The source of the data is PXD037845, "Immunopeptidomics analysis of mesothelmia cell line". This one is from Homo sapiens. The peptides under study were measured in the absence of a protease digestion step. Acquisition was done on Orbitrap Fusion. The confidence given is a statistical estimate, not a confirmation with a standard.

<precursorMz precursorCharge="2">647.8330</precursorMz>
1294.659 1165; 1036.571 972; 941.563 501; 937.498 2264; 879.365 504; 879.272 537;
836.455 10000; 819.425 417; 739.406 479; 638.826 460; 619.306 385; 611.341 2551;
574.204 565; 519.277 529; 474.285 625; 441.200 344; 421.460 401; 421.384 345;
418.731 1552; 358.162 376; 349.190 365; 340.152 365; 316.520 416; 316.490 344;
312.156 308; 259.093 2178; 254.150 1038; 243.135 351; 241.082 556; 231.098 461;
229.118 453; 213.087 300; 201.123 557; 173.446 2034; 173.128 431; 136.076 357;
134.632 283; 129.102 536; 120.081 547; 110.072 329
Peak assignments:
836.455 y6
611.341 y4
937.498 y7
259.093 b2
418.731 y6++
1294.659 precursor
1036.571 y8
474.285 y3
201.123 internal VT
241.082 b2-H2O
519.277 internal PQHR
739.406 y5
231.098 a2
638.826 precursor-H2O++
229.118 internal EV
173.128 internal VT-CO
819.425 y6-NH3
358.162 b3
340.152 b3-H2O
441.200 b4-H2O
110.072 Imm-H
Plausible peptides: {"EEVTPQHRLW": "confident, 99%"}
Modifications: none
Molecular formula: C58H87N17O17
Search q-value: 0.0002
Protein's organism: Homo sapiens
Residues whose order the peaks leave open: R8-W10